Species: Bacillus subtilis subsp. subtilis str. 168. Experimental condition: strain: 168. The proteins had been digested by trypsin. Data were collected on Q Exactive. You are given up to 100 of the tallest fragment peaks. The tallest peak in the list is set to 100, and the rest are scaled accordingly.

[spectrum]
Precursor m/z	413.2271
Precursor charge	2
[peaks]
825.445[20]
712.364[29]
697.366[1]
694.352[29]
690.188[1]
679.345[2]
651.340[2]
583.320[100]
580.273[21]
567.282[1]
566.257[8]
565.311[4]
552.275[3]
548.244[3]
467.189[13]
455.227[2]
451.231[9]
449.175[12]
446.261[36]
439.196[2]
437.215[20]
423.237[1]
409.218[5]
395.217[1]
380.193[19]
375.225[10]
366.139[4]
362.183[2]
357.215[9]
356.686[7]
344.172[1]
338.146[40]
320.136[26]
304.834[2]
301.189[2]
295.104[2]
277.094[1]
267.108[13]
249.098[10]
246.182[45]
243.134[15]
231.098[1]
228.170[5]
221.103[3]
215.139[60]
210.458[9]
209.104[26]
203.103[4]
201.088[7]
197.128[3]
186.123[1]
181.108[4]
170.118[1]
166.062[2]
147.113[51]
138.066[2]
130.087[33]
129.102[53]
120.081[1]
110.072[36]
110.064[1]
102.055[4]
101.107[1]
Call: IEHAEVK
Estimated confidence: 0.99
Formula: C36H60N10O12; Monoisotopic mass: 824.4392 Da; Precursor mass error: +0.5 ppm; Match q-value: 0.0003; Protein's organism: Bacillus subtilis; Precursor neutral mass: 824.440 Da; Order not fixed by the main ion series: none
Fragment matches: [(147.113, "y1"), (246.182, "y2"), (375.225, "y3"), (446.261, "y4"), (583.320, "y5"), (712.364, "y6"), (356.686, "y6++"), (243.134, "b2"), (380.193, "b3"), (451.231, "b4"), (580.273, "b5"), (679.345, "b6"), (129.102, "y1-H2O"), (130.087, "y1-NH3"), (228.170, "y2-H2O"), (357.215, "y3-H2O"), (565.311, "y5-H2O"), (694.352, "y6-H2O"), (362.183, "b3-H2O"), (215.139, "a2"), (423.237, "a4"), (552.275, "a5"), (825.445, "prec"), (181.108, "internal HA-CO"), (201.088, "internal AE"), (209.104, "internal HA"), (249.098, "internal EH-H2O"), (267.108, "internal EH"), (320.136, "internal EHA-H2O"), (338.146, "internal EHA"), (437.215, "internal HAEV"), (467.189, "internal EHAE"), (101.107, "imm K"), (102.055, "imm E"), (110.072, "imm H")]